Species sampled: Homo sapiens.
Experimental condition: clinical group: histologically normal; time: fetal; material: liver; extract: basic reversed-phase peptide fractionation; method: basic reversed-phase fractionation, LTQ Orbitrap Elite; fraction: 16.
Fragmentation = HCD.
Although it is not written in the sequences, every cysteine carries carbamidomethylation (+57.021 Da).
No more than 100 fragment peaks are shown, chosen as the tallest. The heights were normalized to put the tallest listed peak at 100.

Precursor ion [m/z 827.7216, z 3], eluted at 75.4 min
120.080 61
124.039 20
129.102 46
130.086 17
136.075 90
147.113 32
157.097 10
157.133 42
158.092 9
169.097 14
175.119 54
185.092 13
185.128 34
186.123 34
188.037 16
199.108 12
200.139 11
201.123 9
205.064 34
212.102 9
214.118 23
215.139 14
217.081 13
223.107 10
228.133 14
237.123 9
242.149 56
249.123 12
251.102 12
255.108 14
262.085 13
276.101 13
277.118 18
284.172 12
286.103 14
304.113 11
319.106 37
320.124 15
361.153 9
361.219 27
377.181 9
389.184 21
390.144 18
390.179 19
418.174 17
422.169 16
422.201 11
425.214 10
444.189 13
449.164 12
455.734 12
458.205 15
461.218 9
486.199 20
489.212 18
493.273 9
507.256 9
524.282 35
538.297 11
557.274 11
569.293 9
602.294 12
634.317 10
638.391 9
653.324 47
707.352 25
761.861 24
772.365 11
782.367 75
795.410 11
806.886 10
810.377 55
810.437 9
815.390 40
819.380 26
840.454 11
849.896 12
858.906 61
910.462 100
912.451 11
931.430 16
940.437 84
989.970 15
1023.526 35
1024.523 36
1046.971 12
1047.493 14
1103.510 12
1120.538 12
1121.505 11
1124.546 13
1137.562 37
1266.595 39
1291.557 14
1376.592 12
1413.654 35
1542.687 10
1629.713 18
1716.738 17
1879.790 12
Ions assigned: y1 175.12, y3 361.22, y4 524.28, y5 653.32, y6 782.37, y7 910.46, y7 2+ 455.73, y9 2+ 569.29, y11 2+ 707.35, y13 2+ 815.39, y14 2+ 858.91, y15 2+ 940.44, y16 2+ 989.97, b2 185.13, b3 242.15, b4 389.18, b6 602.29, y1-NH3 158.09, y4-NH3 507.26, y14-H2O 2+ 849.90, y15-H2O 2+ 931.43, b5-NH3 486.20, b6-CH4SO 538.30, a2 157.13, int(NV-CO) 186.12, int(NI-CO) 200.14, int(GM(ox)) 205.06, int(NV) 214.12, int(SE) 217.08, int(YS-CO) 223.11, int(NI) 228.13, int(EF-CO) 249.12, int(YS) 251.10, int(M(ox)N) 262.09, int(AGM(ox)) 276.10, int(EF) 277.12, int(SSE-H2O) 286.10, int(SSE) 304.11, int(GM(ox)N) 319.11, int(M(ox)NV) 361.15, int(NVY) 377.18, int(AGM(ox)N) 390.14, int(GM(ox)NV) 418.17, immonium F 120.08, immonium Y 136.08
Potential peptides:
1. LAGM(ox)NVYSSEFENIKEEYSVR - 90%
Mods: oxidation on M4 | Elemental formula: C108H165N27O38S | Monoisotopic mass: 2480.1530 Da | Matched intensity: 58% | Protein match: Protein disulfide-isomerase A5 (PDIA5, Q14554) | Protein's organism: Homo sapiens | Neutral mass: 2480.143 Da